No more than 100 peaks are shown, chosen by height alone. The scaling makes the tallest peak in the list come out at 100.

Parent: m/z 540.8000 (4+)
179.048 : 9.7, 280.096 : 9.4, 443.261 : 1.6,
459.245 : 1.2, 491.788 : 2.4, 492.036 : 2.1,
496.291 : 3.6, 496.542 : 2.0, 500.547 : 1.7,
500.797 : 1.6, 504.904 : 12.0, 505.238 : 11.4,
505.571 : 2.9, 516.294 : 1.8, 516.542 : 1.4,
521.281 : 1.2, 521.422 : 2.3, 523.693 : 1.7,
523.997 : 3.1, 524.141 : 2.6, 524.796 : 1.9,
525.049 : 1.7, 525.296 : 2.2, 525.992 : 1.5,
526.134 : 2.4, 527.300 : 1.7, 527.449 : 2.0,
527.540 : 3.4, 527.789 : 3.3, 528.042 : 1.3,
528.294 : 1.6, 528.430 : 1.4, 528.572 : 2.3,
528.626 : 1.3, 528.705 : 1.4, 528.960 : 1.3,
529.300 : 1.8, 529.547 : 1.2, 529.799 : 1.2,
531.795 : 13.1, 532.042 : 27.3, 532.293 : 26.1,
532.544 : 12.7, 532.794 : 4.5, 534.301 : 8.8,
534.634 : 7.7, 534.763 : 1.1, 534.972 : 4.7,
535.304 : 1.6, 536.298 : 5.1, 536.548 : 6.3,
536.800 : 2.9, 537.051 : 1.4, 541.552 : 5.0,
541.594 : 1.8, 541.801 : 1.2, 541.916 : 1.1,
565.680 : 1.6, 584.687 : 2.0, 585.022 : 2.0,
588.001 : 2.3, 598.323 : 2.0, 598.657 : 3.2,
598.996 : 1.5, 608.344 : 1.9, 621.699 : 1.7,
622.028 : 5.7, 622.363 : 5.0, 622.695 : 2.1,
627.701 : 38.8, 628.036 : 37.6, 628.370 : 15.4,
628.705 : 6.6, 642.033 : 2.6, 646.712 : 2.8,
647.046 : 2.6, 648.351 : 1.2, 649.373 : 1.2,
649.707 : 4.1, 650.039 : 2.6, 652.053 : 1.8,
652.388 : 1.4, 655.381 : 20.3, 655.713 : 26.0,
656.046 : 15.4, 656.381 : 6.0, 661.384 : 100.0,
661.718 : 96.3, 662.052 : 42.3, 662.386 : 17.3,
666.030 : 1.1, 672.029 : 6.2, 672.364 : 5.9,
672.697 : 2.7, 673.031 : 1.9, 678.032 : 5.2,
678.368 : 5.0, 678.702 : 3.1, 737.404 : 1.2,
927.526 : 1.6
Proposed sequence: KAKVRSVEKITGPKATGETC[Carbamidomethyl]
P(correct): 60%
Close rivals: none
Peak labels: 179.048 y1, 280.096 y2, 678.032 y19^3, 565.680 b16^3, 584.687 b17^3, 627.701 b18^3, 661.384 b19^3, 536.298 p-18^4, 536.548 p-17^4, 536.800 p-17^4+i, 537.051 p-17^4+2i, 585.022 b17^3+i, 628.036 b18^3+i, 628.370 b18^3+2i, 628.705 b18^3+3i, 661.718 b19^3+i, 662.052 b19^3+2i, 662.386 b19^3+3i, 678.368 y19^3+i, 678.702 y19^3+2i

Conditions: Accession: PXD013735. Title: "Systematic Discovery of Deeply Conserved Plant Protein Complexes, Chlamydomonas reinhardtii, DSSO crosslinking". In terms of species, the sample is from Chlamydomonas reinhardtii. Experimental condition: run type: fraction series; strain: UTEX 90; material: whole-cell native extract; treatment: DSSO crosslinking (0.5 mM, 1 hour); extract: size exclusion chromatography fraction of native extract; fraction: SEC fraction 19. Digestion was done with chymotrypsin. Tandem mass spectra were obtained on Orbitrap Fusion Lumos by means of CID fragmentation.